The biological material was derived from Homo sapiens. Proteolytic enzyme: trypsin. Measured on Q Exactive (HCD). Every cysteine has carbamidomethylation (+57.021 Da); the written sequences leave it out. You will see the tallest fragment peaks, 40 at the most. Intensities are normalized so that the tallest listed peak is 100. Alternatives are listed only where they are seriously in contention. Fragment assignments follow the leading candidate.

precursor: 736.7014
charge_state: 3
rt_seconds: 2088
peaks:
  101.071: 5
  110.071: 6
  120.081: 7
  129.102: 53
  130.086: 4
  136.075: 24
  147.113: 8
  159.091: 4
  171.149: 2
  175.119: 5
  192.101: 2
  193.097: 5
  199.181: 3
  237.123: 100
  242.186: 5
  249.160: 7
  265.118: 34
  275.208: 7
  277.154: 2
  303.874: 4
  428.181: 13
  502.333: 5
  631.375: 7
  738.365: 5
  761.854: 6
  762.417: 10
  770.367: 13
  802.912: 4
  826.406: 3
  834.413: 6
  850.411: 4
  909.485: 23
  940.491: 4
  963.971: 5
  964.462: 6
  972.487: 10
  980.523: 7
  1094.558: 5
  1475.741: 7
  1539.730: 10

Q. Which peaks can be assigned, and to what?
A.
| m/z | ion |
|---|---|
| 120.081 | F immonium |
| 129.102 | y1-H2O |
| 130.086 | y1-NH3 |
| 136.075 | Y immonium |
| 147.113 | y1 |
| 237.123 | a2 |
| 242.186 | internal LK |
| 249.160 | internal YL-CO |
| 265.118 | b2 |
| 275.208 | y2 |
| 277.154 | internal YL |
| 428.181 | b3 |
| 502.333 | y4 |
| 631.375 | y5 |
| 738.365 | y13-CH4SO^2 |
| 761.854 | y13-NH3^2 |
| 762.417 | y6 |
| 770.367 | y13^2 |
| 834.413 | y14^2 |
| 909.485 | y7 |
| 940.491 | y16-CH4SO^2 |
| 963.971 | y16-NH3^2 |
| 972.487 | y16^2 |
| 980.523 | y8 |
| 1094.558 | y9 |
| 1539.730 | y13 |

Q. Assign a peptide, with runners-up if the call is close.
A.
1) TYYLKPSNM[Oxidation]NAFMENLKK: confident, 99%

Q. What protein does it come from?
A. Protein NipSnap homolog 3B (NIPSNAP3B, Q9BS92), residues 41 to 58.